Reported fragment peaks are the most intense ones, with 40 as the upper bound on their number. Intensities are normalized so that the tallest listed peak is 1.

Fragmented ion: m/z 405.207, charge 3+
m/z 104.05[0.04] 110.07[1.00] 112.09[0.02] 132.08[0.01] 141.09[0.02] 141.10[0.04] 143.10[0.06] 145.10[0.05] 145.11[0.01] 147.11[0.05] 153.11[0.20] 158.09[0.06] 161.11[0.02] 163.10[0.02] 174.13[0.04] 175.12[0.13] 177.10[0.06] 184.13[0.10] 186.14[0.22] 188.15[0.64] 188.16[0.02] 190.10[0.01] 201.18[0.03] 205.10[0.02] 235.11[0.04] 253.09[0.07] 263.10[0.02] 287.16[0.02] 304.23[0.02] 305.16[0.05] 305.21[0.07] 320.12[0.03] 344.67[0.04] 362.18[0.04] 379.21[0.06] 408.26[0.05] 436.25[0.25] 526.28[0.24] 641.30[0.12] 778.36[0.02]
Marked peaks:
104.05,imm M
110.07,imm H
112.09,imm R-NH3
158.09,y1-NH3
175.12,y1
177.10,int. FG-CO
205.10,int. FG
235.11,int. DF-CO
253.09,int. HD
263.10,int. DF
287.16,b2^2+
305.16,y2-NH3
320.12,int. DFG
344.67,b3^2+
362.18,y3-NH3
379.21,y3
408.26,a1
436.25,b1
526.28,y4
641.30,y5
778.36,y6
Peptide: (itraq8)-MHDFGFR
Confidence: 98%
PTMs: an iTRAQ 8-plex tag on the N-terminus; Chemical formula: C48[13C]7H80N15[15N]O13S

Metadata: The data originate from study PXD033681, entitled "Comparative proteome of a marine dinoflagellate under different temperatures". The sample was taken from Prorocentrum donghaiense. Cleaved with trypsin. The measurements used Q Exactive as the mass spectrometer and HCD for fragmentation.